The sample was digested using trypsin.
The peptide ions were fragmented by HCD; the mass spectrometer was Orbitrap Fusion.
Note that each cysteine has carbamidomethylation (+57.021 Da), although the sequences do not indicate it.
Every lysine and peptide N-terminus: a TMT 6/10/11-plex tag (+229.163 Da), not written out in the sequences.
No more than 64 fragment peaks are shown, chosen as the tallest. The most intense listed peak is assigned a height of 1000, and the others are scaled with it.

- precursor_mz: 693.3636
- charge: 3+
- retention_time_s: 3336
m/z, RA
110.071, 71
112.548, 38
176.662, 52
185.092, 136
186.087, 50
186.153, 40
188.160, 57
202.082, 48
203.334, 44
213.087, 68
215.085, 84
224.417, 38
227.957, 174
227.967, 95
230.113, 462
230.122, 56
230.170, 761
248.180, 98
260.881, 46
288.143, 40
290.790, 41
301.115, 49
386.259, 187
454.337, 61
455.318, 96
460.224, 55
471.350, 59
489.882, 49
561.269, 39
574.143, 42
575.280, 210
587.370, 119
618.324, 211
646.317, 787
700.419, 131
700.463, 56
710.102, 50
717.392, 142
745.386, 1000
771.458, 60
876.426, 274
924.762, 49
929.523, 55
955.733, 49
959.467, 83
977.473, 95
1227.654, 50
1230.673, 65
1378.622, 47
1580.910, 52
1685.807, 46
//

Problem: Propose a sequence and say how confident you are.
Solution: ACGGAVMTTANDIKPN
Est. probability: 0.99
Other contenders: none in contention

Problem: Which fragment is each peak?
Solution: 186.087 [int AN], 213.087 [y2-17], 230.113 [y2], 230.170 [cleaved tag], 301.115 [int AND], 455.318 [int KP], 471.350 [int IK], 575.280 [b4], 587.370 [y3], 618.324 [a5], 646.317 [b5], 700.419 [int NDIK], 717.392 [a6], 745.386 [b6], 876.426 [b7], 929.523 [y6], 959.467 [b8-18], 977.473 [b8], 1378.622 [b12]

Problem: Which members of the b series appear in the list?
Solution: b4, b5, b6, b7, b8 and b12.

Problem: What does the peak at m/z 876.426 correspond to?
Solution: That peak, m/z 876.426, is b7: the first 7 residues (ACGGAVM), charge 1+.